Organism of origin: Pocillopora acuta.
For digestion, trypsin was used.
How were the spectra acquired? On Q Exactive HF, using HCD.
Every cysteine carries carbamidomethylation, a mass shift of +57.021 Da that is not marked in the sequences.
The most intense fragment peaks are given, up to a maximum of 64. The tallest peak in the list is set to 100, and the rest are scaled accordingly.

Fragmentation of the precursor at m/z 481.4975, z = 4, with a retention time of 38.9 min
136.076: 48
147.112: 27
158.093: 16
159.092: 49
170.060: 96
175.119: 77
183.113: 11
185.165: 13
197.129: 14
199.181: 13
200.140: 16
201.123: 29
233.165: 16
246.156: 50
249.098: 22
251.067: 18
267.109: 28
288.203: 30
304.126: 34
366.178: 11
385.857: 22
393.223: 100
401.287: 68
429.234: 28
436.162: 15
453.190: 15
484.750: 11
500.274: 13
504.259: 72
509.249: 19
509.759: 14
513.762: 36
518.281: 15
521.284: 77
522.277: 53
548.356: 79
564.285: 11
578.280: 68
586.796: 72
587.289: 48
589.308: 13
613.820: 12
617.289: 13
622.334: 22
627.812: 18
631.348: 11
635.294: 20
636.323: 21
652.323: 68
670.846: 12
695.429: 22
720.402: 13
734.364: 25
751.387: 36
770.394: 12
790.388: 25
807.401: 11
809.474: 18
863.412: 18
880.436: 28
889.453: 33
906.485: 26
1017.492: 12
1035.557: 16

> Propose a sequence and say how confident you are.
WEHLQLVHEVMQFAR
Confidence in the match: 99%

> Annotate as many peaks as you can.
158.09  y1-NH3
159.09  immonium W
175.12  y1
246.16  y2
249.10  internal EH-H2O
267.11  internal EH
366.18  internal VHE
393.22  y3
453.19  b3
504.26  y4-NH3
509.25  y8++
513.76  b8-NH3++
521.28  y4
522.28  b8++
578.28  b9-NH3++
586.80  b9++
627.81  b10-NH3++
635.29  y5-NH3
636.32  b10++
652.32  y5
670.85  y11-NH3++
734.36  y6-NH3
751.39  y6
790.39  b6-NH3
863.41  y7-NH3
880.44  y7
889.45  b7-NH3
906.49  b7
1017.49  y8

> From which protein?
Spectrin beta chain (pdam_00022327, A0A3M6TEK8, Pocillopora damicornis), residues 1927 to 1941; it is shared, with other genes numbering 1.